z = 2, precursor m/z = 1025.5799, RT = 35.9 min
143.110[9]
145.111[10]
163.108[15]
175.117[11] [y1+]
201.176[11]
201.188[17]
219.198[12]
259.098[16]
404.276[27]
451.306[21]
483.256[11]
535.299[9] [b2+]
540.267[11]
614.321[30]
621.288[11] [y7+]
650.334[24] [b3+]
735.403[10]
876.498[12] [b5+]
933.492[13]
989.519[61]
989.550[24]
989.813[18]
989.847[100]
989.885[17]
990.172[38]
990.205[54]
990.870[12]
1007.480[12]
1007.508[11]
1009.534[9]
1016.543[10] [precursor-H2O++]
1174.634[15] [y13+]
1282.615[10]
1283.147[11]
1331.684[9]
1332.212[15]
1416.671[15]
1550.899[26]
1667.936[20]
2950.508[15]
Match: (itraq8)-TEDLLGLNVGLGSSGTGR
Assignment confidence: 90%
Modified residues: an iTRAQ 8-plex tag on the N-terminus; Formula: C79[13C]7H148N25[15N]O31; Share of listed intensity explained: 12%; Bonds covered: 5 of 17; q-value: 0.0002; Observed mass: 2049.145 Da; Residues the ladder does not order: T1-E2, G6-L11, G12-G17

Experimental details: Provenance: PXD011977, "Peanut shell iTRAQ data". The material is from Arachis hypogaea. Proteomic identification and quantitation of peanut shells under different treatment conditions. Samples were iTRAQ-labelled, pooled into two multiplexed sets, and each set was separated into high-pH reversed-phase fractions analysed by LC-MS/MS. Experimental condition: run type: fraction series; material: shell; extract: high-pH reversed-phase peptide fraction; itraq channels: mixed treatment conditions. The protease here was trypsin. MS instrument: TripleTOF 5600.